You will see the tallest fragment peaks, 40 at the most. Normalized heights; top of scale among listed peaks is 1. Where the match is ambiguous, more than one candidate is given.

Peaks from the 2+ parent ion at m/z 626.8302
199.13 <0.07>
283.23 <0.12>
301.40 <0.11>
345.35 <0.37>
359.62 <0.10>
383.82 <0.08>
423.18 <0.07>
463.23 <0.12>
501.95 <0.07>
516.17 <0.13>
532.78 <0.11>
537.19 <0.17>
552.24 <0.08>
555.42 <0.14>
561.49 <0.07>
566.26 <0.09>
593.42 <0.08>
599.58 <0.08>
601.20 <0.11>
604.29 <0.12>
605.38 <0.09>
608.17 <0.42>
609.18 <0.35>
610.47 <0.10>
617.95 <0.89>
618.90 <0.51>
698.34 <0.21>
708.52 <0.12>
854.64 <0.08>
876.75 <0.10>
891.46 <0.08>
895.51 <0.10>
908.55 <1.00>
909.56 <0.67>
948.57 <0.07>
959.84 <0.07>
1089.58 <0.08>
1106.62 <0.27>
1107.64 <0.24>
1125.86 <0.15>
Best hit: KTDPLPNQPDK
Probability correct: 0.99
Chemical formula: C54H89N15O19
Calculated mass: 1251.6459 Da
Explained intensity: 56%
Backbone bonds with an ion: 5 of 10
Measured neutral mass: 1251.646 Da
Residues whose order the peaks leave open: K1-D3, P4-L5, Q8-D10
Marked peaks: 601.20 y5, 301.40 y5++, 698.34 y6, 908.55 y8, 345.35 b3, 555.42 b5, 383.82 b7++, 1106.62 b10, 891.46 y8-NH3, 537.19 b5-H2O, 1089.58 b10-NH3, 617.95 p-H2O++, 909.56 y8 13C, 1107.64 b10 13C

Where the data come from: The study covers Bathymodiolus thermophilus and Bathymodiolus azoricus. Sample conditions: material: gill tissue. The peptides come from proteins digested with trypsin. Fragment tolerance: 0.5 m/z.